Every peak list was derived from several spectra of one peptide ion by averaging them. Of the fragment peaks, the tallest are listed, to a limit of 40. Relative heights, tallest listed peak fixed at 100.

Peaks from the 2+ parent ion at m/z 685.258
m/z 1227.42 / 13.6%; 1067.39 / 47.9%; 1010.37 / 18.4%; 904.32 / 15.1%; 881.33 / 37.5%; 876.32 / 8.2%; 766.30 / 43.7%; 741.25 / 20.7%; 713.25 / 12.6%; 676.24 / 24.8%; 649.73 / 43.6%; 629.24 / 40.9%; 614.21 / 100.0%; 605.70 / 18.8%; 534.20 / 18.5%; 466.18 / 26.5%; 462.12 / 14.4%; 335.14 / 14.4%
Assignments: y2 (335.14); y3 (466.18); y4 (629.24); y5 (766.30); y6 (881.33); y7 (1010.37); y8 (1067.39); y8 2+ (534.20); y9 (1227.42); y9 2+ (614.21); y10 2+ (649.73); b7 (741.25); b8 (904.32); y9-NH3 2+ (605.70); a7 (713.25); a8 (876.32); prec-H2O 2+ (676.24); int(C[+57.0215]GED) (462.12)
Peptide: AAC[+57.0215]GEDHYMC[+57.0215]R (99%)
Mods: carbamidomethylation on C3 and carbamidomethylation on C10; Molecular formula: C53H80N18O19S3; Cleavages seen: 9 of 10; Residues the ladder does not order: C10-R11

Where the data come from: The sample comes from Zea mays. These are CID spectra.